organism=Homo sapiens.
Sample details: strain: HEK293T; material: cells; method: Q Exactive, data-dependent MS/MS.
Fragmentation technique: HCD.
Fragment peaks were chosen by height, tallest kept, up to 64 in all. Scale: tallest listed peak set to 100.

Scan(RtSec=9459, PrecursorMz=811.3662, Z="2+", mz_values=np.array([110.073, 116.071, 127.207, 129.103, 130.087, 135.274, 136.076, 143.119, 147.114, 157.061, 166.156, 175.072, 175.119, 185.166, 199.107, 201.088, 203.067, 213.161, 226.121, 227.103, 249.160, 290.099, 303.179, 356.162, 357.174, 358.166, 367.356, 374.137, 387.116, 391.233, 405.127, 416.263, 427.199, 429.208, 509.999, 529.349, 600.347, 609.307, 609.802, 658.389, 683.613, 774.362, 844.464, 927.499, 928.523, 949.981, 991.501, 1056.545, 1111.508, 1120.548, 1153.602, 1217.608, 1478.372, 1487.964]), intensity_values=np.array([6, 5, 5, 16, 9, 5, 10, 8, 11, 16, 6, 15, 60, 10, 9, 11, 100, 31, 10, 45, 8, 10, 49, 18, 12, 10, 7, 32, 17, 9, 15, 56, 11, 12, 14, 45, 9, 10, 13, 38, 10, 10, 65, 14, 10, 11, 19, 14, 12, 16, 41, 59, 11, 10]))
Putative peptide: SDSDPEM(ox)WELLQR
Probability correct: 0.99
Formula: C68H104N18O26S
Calculated monoisotopic mass: 1620.7090 Da
Precursor mass error: +5.5 ppm
Intensity explained: 66%
Bonds covered: 11 of 12
Source protein: Serine hydroxymethyltransferase, mitochondrial (SHMT2, P34897)
Location: 50-62
Taxon: Homo sapiens
Order not fixed by the main ion series: S1-D2
Fragment ions: 203.067 b2, 844.464 y6, 175.119 y1, 1217.608 y9, 416.263 y3, 303.179 y2, 529.349 y4, 227.103 int PE, 1153.602 y9-CH4SO, 658.389 y5, 374.137 int PEM(ox), 991.501 y7, 387.116 b4-H2O, 1120.548 y8, 175.072 a2, 405.127 b4, 1056.545 y8-CH4SO, 290.099 b3, 609.307 y9++, 199.107 int PE-CO